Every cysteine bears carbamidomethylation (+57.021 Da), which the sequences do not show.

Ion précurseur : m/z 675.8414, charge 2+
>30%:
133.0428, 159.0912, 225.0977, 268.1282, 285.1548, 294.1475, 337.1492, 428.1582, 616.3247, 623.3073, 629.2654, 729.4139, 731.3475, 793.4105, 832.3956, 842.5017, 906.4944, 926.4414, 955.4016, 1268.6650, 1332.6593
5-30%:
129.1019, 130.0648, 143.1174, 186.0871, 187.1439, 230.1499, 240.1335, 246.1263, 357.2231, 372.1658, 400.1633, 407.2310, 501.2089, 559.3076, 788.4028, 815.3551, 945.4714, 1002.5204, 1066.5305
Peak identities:
m/z 793.4105: y7+
m/z 729.4139: y7-CH4SO+
m/z 285.1548: b3+
m/z 133.0428: C(cam) immonium
m/z 294.1475: y2+
m/z 926.4414: b9-H2O+
m/z 428.1582: b4-NH3+
m/z 623.3073: y5+
m/z 842.5017: y8-CH4SO+
m/z 906.4944: y8+
m/z 268.1282: b3-NH3+
m/z 1002.5204: y9-CH4SO+
m/z 186.0871: b2+
m/z 559.3076: y5-CH4SO+
m/z 1066.5305: y9+
m/z 407.2310: y3+
m/z 230.1499: y2-CH4SO+
m/z 129.1019: y1-H2O+
Putative peptide: QGVCIGLSEIM[Oxidation]K
Probability correct: 0.99
Modifications: oxidation on M11
Formula: C56H99N15O19S2
Monoisotopic mass: 1349.6683 Da
Explained intensity: 46%
Bonds covered: 7 of 11
Observed mass: 1349.668 Da
Stretches of unproven order: Q1-G2, G6-L7, S8-E9, M11-K12

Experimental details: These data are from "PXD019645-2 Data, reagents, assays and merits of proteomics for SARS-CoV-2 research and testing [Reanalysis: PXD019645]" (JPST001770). Cell line proteomes, deep-scale with peptide fractionation; LC-MS/MS on an Orbitrap Fusion Lumos; reanalysed with MaxQuant. The protease used was trypsin. The instrument used was Orbitrap Fusion Lumos.